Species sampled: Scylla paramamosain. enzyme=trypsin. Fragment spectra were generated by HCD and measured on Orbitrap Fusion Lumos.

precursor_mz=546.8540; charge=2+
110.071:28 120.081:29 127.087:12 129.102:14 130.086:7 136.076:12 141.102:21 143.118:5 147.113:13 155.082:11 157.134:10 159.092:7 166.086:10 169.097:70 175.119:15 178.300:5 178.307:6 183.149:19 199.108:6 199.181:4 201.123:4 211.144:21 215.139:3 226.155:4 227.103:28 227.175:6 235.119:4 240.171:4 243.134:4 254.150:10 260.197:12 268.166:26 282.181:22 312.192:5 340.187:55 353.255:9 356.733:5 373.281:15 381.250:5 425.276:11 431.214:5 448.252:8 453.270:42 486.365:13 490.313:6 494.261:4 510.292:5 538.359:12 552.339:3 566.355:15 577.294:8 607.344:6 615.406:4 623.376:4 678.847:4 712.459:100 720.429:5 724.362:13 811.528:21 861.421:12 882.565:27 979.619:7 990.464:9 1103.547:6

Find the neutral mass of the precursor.
It is 1091.693 Da, since (m/z − 1.00728) × 2 gives that value.

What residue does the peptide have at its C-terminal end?
Residue: lysine (K).

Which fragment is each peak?
y1 at 147.11; y2 at 260.20; y3 at 373.28; y4 at 486.37; y5 at 615.41; y6 at 712.46; y6^2 at 356.73; y7 at 811.53; y8 at 882.57; y9 at 979.62; y9^2 at 490.31; b2 at 211.14; b3 at 282.18; b4 at 381.25; b6 at 607.34; b7 at 720.43; y1-H2O at 129.10; y1-NH3 at 130.09; a2 at 183.15; a4 at 353.26; PAV internal at 268.17; PEI internal at 340.19; PEIL internal at 453.27; PAVPE internal at 494.26; PEILL internal at 566.36

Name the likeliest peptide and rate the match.
LPAVPEILLK [secure]